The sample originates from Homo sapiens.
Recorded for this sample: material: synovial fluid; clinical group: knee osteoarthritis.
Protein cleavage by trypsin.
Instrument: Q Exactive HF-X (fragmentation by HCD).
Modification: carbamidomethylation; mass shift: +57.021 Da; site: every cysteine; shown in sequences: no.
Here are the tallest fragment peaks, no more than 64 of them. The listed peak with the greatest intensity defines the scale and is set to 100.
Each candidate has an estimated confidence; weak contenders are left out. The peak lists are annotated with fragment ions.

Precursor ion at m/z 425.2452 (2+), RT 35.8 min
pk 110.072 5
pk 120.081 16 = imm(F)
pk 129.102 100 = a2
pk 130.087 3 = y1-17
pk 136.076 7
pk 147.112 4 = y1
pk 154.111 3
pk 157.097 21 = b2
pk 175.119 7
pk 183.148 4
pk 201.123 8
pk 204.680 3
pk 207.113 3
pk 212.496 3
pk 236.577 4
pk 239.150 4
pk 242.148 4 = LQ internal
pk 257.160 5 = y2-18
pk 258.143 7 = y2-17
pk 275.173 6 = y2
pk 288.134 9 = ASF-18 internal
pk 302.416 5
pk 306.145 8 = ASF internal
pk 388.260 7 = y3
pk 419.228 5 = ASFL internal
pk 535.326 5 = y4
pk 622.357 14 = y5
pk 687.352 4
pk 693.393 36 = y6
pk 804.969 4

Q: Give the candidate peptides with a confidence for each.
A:
1. GVASFLQK	0.99

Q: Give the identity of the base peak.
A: Identity of m/z 129.102: a2 - the first 2 residues (GV), charge 1+, minus CO.

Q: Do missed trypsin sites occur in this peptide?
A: There are none.

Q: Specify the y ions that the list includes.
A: y1, y2, y3, y4, y5 and y6.

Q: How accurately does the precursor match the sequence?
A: That is an error of +0.3 ppm, since the calculated m/z is 425.2451.